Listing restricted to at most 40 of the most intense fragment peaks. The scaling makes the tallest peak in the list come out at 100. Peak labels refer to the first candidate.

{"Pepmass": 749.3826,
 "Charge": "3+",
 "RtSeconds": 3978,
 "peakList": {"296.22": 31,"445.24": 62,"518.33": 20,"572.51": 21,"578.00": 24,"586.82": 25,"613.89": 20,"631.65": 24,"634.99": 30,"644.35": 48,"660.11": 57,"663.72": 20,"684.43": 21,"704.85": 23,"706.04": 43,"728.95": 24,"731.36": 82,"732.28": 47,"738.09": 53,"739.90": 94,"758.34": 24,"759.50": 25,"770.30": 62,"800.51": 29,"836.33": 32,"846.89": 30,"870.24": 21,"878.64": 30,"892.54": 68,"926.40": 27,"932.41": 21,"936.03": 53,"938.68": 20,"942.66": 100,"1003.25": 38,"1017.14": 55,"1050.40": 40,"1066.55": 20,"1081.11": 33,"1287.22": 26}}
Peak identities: 758.34 [y7]; 578.00 [y18+++]; 445.24 [b4]; 731.36 [b7]; 878.64 [b8]; 644.35 [b13++]; 586.82 [b12-H2O++]; 684.43 [y6-NH3 or y15++]; 1050.40 [b22++ or y22++]; 732.28 [b7 iso1]
ID: FTPVASKFSPGAPGGSGSQPNQK
Probability correct: 90%
Formula: C99H152N28O32; Precursor mass error: +5.9 ppm; Explained intensity: 27%; Cleavages seen: 6 of 22; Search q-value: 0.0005; Protein's organism: Homo sapiens

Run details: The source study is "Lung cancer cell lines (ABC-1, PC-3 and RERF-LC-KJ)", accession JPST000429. The sample material stems from Homo sapiens. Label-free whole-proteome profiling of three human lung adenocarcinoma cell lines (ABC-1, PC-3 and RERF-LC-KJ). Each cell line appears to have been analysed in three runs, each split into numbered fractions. Enzyme used for proteolysis: trypsin. The peptide ions were fragmented by CID; the mass spectrometer was LTQ Orbitrap. Fragment tolerance: 0.5 m/z.